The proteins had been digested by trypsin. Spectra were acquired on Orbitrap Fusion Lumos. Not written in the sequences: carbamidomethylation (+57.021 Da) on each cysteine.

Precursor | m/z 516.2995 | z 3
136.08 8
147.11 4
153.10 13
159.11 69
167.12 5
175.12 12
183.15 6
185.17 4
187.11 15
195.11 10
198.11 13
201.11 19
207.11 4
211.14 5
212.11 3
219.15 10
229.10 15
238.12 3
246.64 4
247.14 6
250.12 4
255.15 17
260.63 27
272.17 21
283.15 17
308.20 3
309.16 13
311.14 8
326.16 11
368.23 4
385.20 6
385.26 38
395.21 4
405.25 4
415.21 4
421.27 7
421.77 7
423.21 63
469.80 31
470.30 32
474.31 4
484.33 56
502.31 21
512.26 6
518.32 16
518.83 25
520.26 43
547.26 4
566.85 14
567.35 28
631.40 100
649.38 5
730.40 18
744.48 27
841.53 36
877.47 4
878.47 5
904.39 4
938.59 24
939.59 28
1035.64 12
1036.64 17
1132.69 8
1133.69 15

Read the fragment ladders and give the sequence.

Precursor m/z 516.2995, charge 3+, neutral mass 1545.877 Da.

For the y series, read from the C-terminus and start from water plus a proton (19.018):
y1 175.12: +156.10 = R
y2 272.17: +97.05 = P
y3 385.26: +113.09 = L/I
y4 484.33: +99.07 = V
y5 631.40: +147.07 = F
y6 744.48: +113.08 = L/I
y7 841.53: +97.05 = P
y8 938.59: +97.06 = P
y9 1035.64: +97.05 = P
y10 1132.69: +97.05 = P
From the last y ion to the intact peptide (MH+): 414.19 = a stretch of undetermined residues

Starting from a proton (1.007), the b series reads from the N-terminus:
b2 187.11: +186.10 = a mass that would fit S + V
b4 415.21: +228.10 = a mass that would fit D + L/I, or E + V, or M + P, or N + N
b5 512.26: +97.05 = P

Putting the steps together: (186.10 Da)(228.10 Da)PPPPLFVLPR. This is not a full sequence. Any L could be I.

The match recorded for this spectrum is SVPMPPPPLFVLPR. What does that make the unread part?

SV weighs 186.100, for the gap of 186.10.
PM weighs 228.093, for the gap of 228.10.
The whole peptide comes to 1545.874 Da, against 1545.877 measured.

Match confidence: 99%
What each peak is: 175.12 y1 | 272.17 y2 | 385.26 y3 | 484.33 y4 | 631.40 y5 | 744.48 y6 | 841.53 y7 | 421.27 y7²⁺ | 938.59 y8 | 469.80 y8²⁺ | 1035.64 y9 | 518.32 y9²⁺ | 1132.69 y10 | 566.85 y10²⁺ | 187.11 b2 | 415.21 b4 | 512.26 b5 | 255.15 y2-NH3 | 368.23 y3-NH3 | 159.11 a2 | 167.12 int. PP-CO | 183.15 int. PL-CO | 195.11 int. PP | 201.11 int. PM-CO | 211.14 int. PL | 219.15 int. FV-CO | 229.10 int. PM | 247.14 int. FV | 308.20 int. PPL | 326.16 int. PMP | 405.25 int. PPPL | 423.21 int. PMPP | 502.31 int. PPPPL | 520.26 int. PMPPP | 649.38 int. PPPPLF | 421.77 y7²⁺ M+1 | 470.30 y8²⁺ M+1 | 939.59 y8 M+1